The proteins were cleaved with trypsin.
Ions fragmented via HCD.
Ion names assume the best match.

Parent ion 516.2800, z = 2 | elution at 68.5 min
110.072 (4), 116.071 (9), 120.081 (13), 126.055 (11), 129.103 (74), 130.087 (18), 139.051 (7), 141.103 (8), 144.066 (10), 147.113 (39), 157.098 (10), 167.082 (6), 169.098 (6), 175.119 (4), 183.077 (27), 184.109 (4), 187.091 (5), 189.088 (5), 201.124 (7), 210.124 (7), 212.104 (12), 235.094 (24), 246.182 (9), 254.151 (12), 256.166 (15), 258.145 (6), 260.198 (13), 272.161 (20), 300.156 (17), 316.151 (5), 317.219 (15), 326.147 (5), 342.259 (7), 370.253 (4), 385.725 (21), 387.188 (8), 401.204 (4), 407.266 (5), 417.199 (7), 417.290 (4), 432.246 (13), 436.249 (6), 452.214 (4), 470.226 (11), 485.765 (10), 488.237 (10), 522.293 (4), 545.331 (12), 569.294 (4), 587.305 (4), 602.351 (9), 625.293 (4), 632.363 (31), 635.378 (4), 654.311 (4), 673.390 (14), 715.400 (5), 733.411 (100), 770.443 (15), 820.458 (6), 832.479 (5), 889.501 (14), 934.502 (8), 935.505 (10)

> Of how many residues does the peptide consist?
The peptide has 9 residues.

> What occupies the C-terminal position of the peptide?
K, lysine.

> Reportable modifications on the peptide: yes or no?
No reportable modification.

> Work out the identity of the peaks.
147.113 y1 +K; 260.198 y2 +I; 407.266 y3 +F; 522.293 y4 +D; 635.378 y5 +L; 820.458 y7 +NA; 934.502 y8 +N; 212.104 b2 +PN; 326.147 b3 +N; 625.293 b6 +ALD; 129.103 y1-H2O; 130.087 y1-NH3; 184.109 a2; 120.081 immonium F

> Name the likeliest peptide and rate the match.
PNNALDFIK - almost certain

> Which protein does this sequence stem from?
Zgc:136962 (mycbp, Q24JV0), residues 41 to 49.

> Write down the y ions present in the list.
y1, y2, y3, y4, y5, y7 and y8.